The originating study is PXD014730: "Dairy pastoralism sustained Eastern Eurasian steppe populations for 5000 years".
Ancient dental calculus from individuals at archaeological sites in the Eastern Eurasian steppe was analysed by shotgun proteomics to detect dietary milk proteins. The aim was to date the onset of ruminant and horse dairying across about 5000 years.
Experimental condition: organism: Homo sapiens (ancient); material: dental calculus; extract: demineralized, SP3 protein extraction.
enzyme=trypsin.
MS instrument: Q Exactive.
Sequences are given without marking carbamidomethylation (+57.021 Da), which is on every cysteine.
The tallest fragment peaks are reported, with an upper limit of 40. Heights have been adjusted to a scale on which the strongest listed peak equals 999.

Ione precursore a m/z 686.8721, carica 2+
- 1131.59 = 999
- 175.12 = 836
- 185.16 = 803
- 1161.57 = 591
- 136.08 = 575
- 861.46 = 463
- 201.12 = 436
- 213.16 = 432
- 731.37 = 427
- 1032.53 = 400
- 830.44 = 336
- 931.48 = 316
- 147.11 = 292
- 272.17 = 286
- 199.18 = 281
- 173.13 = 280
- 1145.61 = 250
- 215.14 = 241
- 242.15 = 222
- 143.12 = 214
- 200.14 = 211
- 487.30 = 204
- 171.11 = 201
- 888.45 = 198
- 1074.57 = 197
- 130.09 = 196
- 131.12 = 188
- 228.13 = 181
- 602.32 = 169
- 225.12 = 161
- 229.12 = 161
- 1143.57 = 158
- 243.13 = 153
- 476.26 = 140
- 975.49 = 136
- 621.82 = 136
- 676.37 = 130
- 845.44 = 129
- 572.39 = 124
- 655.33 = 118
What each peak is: 175.12 y1+ +R, 272.17 y2+ +P, 476.26 y4+ +GF, 676.37 y6+ +TV, 861.46 y8+ +GQ, 1074.57 y11+ +GGV, 1131.59 y12+ +G, 242.15 b2+ +IQ, 225.12 b2-NH3+
Peptide: IQGGGVGQTVGFPR
Assignment confidence: confident
Error: +2.7 ppm
Matched intensity: 29%
Measured neutral mass: 1371.730 Da
Residues whose order the peaks leave open: I1-Q2, G4-V6, G7-Q8, T9-V10, G11-F12